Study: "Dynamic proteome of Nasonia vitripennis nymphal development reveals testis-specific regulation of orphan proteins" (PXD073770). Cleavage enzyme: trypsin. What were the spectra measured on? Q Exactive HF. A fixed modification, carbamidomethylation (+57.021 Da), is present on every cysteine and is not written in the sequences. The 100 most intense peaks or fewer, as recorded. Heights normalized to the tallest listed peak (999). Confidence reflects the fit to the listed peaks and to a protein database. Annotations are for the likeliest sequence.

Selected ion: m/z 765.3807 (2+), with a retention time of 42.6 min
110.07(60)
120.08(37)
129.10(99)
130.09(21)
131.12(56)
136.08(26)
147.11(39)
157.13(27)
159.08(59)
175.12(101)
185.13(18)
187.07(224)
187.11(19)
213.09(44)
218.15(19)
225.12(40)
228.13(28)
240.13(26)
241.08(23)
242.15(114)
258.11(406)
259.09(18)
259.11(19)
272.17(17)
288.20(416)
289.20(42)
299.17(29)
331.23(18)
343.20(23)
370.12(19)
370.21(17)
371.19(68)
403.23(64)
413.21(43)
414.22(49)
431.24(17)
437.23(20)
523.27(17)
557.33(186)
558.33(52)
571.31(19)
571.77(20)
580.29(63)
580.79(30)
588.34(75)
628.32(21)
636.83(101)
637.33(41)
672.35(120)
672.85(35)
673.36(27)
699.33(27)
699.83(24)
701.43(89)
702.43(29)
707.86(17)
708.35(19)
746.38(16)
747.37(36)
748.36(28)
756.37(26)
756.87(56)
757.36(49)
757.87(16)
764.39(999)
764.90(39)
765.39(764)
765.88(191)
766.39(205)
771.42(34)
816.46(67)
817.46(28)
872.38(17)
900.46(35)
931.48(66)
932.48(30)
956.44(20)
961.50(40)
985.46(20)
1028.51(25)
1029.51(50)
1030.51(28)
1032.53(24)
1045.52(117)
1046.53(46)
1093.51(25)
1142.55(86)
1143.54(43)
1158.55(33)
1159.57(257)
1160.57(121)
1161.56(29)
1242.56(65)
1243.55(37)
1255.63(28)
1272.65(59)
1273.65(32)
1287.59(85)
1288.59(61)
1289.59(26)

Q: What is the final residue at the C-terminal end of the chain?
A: Arginine (R).

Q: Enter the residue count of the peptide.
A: 14 residues.

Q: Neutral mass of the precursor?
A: 1528.747 Da, where the mass equals 2 times (m/z − 1.00728).

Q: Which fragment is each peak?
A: 157.13 [AL-CO internal], 159.08 [a2], 175.12 [y1], 185.13 [AL internal], 187.07 [b2], 228.13 [LN internal], 258.11 [b3], 259.11 [b3+i], 288.20 [y2], 289.20 [y2+i], 299.17 [ALN internal], 343.20 [a4], 370.21 [AALN internal], 371.19 [b4], 403.23 [y3], 413.21 [ALNN internal], 523.27 [y9²⁺], 571.77 [y10-NH3²⁺], 580.29 [y10²⁺], 580.79 [y10²⁺+i], 588.34 [y5], 628.32 [y11-NH3²⁺], 636.83 [y11²⁺], 637.33 [y11²⁺+i], 672.35 [y12²⁺], 672.85 [y12²⁺+i], 701.43 [y6], 702.43 [y6+i], 707.86 [y13²⁺], 756.37 [prec-H2O²⁺], 756.87 [prec-NH3²⁺], 757.36 [prec-NH3²⁺+i], 757.87 [prec-NH3²⁺+2i], 816.46 [y7], 817.46 [y7+i], 931.48 [y8], 932.48 [y8+i], 1028.51 [y9-NH3], 1045.52 [y9], 1046.53 [y9+i], 1142.55 [y10-NH3], 1143.54 [y10-NH3+i], 1159.57 [y10], 1160.57 [y10+i], 1242.56 [b12], 1243.55 [b12+i], 1255.63 [y11-NH3], 1272.65 [y11], 1273.65 [y11+i]

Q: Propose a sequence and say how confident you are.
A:
1. DAALNNDDLGKDLR (almost certain, 99%)

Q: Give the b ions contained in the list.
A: b2, b3, b4 and b12.

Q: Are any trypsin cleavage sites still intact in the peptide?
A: The chain stayed uncut after K11, which makes 1.